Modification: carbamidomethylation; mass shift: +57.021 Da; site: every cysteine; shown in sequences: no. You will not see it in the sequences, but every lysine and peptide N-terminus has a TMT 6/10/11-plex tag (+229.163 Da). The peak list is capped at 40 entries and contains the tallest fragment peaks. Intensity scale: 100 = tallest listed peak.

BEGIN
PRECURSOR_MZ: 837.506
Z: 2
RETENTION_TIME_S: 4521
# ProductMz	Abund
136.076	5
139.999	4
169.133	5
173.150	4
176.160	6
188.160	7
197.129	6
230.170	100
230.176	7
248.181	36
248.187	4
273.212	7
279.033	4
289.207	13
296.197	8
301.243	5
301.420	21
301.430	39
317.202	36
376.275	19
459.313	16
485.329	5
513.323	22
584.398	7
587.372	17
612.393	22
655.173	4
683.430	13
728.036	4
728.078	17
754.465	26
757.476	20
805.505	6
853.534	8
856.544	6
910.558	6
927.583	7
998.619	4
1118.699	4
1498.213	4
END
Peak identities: intact tag at 230.170, a1 at 289.207, int PVV at 296.197, b1 at 317.202, y1 at 376.275, y2-CH4SO at 459.313, a3 at 485.329, b3 at 513.323, a4 at 584.398, y3-CH4SO at 587.372, b4 at 612.393, b5 at 683.430, b6 at 754.465, y5-CH4SO at 757.476, parent-CH4SO 2+ at 805.505, b7 at 853.534, y6-CH4SO at 856.544, b8 at 910.558, y7-CH4SO at 927.583, y8-CH4SO at 998.619
Rank 1: SPVVAAVGIQM(+15.99)K, 0.99
Backbone bonds with an ion: 8 of 11
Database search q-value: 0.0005
Organism: Mus musculus
Precursor neutral mass: 1672.997 Da

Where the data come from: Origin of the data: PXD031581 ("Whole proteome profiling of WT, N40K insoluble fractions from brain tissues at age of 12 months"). The origin of the sample is Mus musculus. The sample: run type: fraction series; material: hippocampus; time: 12 months of age; extract: RIPA-insoluble fraction (8 M urea, 2% SDS); tmt mix: wild type and N40K transgenic; fraction: 29. The peptides result from digestion with trypsin. Which instrument and fragmentation? Q Exactive HF and HCD.